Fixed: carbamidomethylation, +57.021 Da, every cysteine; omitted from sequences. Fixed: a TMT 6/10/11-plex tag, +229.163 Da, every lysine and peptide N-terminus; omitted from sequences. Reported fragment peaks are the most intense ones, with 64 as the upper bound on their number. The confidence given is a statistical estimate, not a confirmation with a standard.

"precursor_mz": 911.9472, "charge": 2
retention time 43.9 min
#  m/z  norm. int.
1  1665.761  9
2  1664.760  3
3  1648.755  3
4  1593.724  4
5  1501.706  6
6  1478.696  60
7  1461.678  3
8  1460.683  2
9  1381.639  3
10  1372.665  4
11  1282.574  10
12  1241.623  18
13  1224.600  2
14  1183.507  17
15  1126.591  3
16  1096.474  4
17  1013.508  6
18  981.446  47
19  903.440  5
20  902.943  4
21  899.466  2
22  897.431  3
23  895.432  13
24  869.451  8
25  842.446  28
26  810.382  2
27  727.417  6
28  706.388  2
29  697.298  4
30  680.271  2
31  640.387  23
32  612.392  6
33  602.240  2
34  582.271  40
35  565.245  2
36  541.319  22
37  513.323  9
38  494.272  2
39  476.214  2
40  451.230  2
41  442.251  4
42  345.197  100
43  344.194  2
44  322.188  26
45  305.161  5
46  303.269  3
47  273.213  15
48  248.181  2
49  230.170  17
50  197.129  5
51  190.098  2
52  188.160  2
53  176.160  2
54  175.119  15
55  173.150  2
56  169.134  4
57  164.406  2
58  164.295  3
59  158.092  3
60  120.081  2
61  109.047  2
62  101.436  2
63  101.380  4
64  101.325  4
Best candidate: DPVVSN(+0.98)GNLDMEFR (very high)
Precursor error: +1.6 ppm; Cleavages seen: 13 of 13; Protein: Phospholipid transfer protein (Pltp, P55065); Protein positions: 222-235; Species: Mus musculus; Residues whose order the peaks leave open: none
Peaks accounted for: imm. F at 120.081, y1-NH3 at 158.092, PV-CO internal at 169.134, y1 at 175.119, PV internal at 197.129, tag ion at 230.170, y2-NH3 at 305.161, y2 at 322.188, b1 at 345.197, b2 at 442.251, y3 at 451.230, a3 at 513.323, b3 at 541.319, y4-NH3 at 565.245, y4 at 582.271, a4 at 612.392, b4 at 640.387, y5-NH3 at 680.271, y5 at 697.298, b5 at 727.417, y6 at 810.382, b6 at 842.446, b7 at 899.466, parent-H2O^2 at 902.943, parent-NH3^2 at 903.440, y8 at 981.446, b8 at 1013.508, y9 at 1096.474, b9 at 1126.591, y10 at 1183.507, b10-NH3 at 1224.600, b10 at 1241.623, y11 at 1282.574, b11 at 1372.665, y12 at 1381.639, y13-H2O at 1460.683, y13-NH3 at 1461.678, y13 at 1478.696, b12 at 1501.706

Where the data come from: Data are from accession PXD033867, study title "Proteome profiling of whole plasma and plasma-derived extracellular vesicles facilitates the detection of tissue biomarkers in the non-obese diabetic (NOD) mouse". Derived from Mus musculus. Conditions of this sample: strain: NOD; fraction: HiRIEF fraction 02. Digestion enzyme: trypsin. Acquisition details: instrument Q Exactive HF, fragmentation HCD.